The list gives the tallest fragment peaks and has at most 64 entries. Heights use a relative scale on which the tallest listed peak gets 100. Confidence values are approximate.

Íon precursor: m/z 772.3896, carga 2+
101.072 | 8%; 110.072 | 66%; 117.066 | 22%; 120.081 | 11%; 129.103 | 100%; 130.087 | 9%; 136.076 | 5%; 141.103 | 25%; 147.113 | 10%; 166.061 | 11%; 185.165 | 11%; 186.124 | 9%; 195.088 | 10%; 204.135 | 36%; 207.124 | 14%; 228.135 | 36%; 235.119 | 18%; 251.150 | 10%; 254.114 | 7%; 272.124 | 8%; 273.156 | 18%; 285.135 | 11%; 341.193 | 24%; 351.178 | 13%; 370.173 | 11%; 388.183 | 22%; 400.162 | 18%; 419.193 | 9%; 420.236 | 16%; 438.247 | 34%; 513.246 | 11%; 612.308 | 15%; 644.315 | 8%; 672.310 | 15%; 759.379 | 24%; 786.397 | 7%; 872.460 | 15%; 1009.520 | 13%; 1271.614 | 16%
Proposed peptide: [+57.0215]-SKDFHLFSSPHGK
Probability correct: 0.55
Other candidates: SK[+57.0215]DFHLFSSPHGK, probability 0.15
Positional isomers that this scan does not fully resolve.
What each peak is under the best match: 147.113: y_1 | 204.135: y_2 | 341.193: y_3 | 438.247: y_4 | 612.308: y_6 | 759.379: y_7 | 872.460: y_8 | 1009.520: y_9 | 1271.614: y_11 | 273.156: b_2 | 388.183: b_3 | 672.310: b_5 | 129.103: y_1-H2O | 130.087: y_1-NH3 | 186.124: y_2-H2O | 420.236: y_4-H2O | 370.173: b_3-H2O | 117.066: a_1 | 644.315: a_5 | 195.088: internal HG | 207.124: internal PH-CO | 235.119: internal PH | 251.150: internal HL | 254.114: internal SSP-H2O | 272.124: internal SSP | 285.135: internal FH | 400.162: internal DFH | 419.193: internal FSSP | 513.246: internal DFHL | 110.072: immonium H | 120.081: immonium F

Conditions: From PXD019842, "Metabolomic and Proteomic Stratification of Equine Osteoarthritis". The sample originates from Equus caballus. Experimental condition: material: synovial fluid; extract: native (no depletion). The protease here was trypsin. Measured on Q Exactive.